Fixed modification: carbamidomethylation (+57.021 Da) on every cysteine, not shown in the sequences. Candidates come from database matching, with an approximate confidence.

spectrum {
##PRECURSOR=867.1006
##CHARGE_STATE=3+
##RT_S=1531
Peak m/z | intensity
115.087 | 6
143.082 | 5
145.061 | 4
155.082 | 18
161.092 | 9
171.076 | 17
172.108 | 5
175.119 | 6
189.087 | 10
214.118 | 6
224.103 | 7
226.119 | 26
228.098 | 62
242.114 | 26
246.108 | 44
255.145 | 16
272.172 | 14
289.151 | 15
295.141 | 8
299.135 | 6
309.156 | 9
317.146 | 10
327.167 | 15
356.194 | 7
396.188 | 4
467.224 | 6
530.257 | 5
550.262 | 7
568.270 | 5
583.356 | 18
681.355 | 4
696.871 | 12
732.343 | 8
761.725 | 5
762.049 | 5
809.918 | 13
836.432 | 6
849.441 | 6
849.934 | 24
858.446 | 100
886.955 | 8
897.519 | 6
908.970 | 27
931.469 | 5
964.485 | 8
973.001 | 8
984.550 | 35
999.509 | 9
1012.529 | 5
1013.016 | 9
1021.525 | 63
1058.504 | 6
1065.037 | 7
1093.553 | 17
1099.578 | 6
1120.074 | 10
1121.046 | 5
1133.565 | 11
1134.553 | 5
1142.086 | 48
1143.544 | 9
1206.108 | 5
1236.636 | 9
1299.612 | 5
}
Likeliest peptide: TSGAPGSPQTPPERHDSGGSLPLTPR (very high, 99%)
Calculated monoisotopic mass: 2598.2786 Da
Mass error: +0.5 ppm
Intensity explained: 86%
Bonds covered: 18 of 25
Observed mass: 2598.280 Da
Fragment matches:
| m/z | ion |
|---|---|
| 858.446 | y16^2+ |
| 1021.525 | y19^2+ |
| 228.098 | b3-H2O |
| 1142.086 | y22^2+ |
| 246.108 | b3 |
| 984.550 | y10 |
| 908.970 | y17^2+ |
| 226.119 | int. PQ |
| 242.114 | int. PGS |
| 849.934 | y16-NH3^2+ |
| 583.356 | y5 |
| 155.082 | int. PG |
| 171.076 | b2-H2O |
| 1093.553 | y21^2+ |
| 255.145 | y2-NH3 |
| 289.151 | a4 |
| 327.167 | int. PQT |
| 272.172 | y2 |
| 809.918 | y15^2+ |
| 696.871 | y13^2+ |
| 1133.565 | y22-NH3^2+ |
| 189.087 | b2 |
| 317.146 | b4 |
| 161.092 | a2 |
| 309.156 | int. PQT-H2O |
| 1013.016 | y19-NH3^2+ |
| 1236.636 | y12 |
| 964.485 | y18-NH3^2+ |
| 973.001 | y18^2+ |
| 732.343 | int. PPERHD |
| 1065.037 | y20^2+ |
| 224.103 | int. PGS-H2O |
| 356.194 | y3-NH3 |
| 897.519 | y9 |
| 467.224 | int. PGSPQ |
| 299.135 | b4-H2O |
| 1099.578 | y11 |
| 175.119 | y1 |
| 849.441 | y16-H2O^2+ |
| 568.270 | int. PGSPQT |
| 1012.529 | y19-H2O^2+ |
| 1206.108 | y24^2+ |
| 396.188 | b5-H2O |
| 145.061 | int. SG |

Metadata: Recorded for this sample: run type: standard. Fragmentation by HCD. The peptides are synthetic standards.